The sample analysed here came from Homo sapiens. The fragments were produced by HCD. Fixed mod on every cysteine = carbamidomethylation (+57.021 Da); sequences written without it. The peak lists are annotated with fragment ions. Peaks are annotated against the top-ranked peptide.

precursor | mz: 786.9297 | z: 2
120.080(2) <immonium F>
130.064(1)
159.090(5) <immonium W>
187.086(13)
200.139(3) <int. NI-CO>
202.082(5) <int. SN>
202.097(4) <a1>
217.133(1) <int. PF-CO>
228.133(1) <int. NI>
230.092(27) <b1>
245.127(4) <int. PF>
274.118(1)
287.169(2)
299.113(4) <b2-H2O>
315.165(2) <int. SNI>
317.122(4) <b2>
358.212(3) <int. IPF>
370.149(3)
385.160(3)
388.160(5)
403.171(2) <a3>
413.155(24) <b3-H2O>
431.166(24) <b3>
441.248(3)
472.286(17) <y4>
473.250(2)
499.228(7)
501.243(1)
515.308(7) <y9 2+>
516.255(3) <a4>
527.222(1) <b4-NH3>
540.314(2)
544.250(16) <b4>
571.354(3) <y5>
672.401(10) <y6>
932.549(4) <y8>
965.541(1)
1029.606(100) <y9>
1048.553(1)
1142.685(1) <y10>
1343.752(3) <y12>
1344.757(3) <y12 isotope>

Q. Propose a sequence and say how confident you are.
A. (+43.01)-WSNIPFITVPLSR
Certainty: high, 99%

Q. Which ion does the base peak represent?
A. The annotation at m/z 1029.606 is y9, which stands for the last 9 residues (PFITVPLSR), charge 1+.

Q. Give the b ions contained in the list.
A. b1, b2, b3 and b4.

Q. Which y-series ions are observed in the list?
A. y4, y5, y6, y8, y9, y10 and y12.

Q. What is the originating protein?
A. Delta-1-pyrroline-5-carboxylate synthase (ALDH18A1, P54886), residues 43 to 55.